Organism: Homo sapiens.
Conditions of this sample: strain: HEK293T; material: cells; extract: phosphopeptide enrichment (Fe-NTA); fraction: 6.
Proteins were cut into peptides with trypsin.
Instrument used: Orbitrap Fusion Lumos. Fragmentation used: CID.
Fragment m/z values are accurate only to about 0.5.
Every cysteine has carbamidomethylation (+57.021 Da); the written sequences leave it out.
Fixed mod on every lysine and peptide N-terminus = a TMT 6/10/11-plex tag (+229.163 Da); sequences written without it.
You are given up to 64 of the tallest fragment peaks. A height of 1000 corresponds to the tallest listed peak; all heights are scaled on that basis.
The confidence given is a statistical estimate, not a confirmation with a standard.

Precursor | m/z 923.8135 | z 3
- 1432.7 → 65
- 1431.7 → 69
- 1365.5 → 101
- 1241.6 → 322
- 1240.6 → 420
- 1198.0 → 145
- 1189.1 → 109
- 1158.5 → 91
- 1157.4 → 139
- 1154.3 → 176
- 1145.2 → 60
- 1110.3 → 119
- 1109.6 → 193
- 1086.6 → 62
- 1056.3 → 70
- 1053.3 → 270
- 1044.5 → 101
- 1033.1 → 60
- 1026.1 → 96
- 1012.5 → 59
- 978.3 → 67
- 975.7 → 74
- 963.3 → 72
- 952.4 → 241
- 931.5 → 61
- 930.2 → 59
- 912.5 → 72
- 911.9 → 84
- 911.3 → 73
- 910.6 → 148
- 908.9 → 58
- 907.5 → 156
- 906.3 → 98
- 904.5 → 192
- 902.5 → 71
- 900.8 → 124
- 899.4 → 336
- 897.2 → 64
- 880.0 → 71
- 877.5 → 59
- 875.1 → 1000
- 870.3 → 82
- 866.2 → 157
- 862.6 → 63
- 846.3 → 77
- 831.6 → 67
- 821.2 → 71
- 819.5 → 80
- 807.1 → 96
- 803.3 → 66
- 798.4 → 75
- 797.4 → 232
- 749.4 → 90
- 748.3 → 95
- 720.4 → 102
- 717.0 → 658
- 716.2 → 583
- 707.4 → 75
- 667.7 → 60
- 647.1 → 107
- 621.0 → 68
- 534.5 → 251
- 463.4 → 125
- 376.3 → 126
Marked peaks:
* 376.3 = y1
* 463.4 = y2
* 534.5 = y3
* 647.1 = y4
* 748.3 = y5
* 819.5 = y6
* 667.7 = y11++
* 1431.7 = y12
* 716.2 = y12++
* 807.1 = y13++
* 930.2 = b6
* 1044.5 = b7
* 1157.4 = b8
* 1154.3 = b19++
* 707.4 = y12-H2O++
* 1240.6 = b9-H3PO4
* 931.5 = b14-H2O++
* 1109.6 = b18-H2O++
* 1145.2 = b19-H2O++
* 1158.5 = b8 isotope
* 1241.6 = b9-H3PO4 isotope
* 1432.7 = y12 isotope
Call: QAEMLQNLT(ph)PPPSYAATIASK (70%); alternatively QAEMLQNLTPPPS(ph)YAATIASK (20%); alternatively QAEMLQNLTPPPSYAAT(ph)IASK (5%)
The fragments leave the site open.
Species: Homo sapiens; Measured neutral mass: 2768.419 Da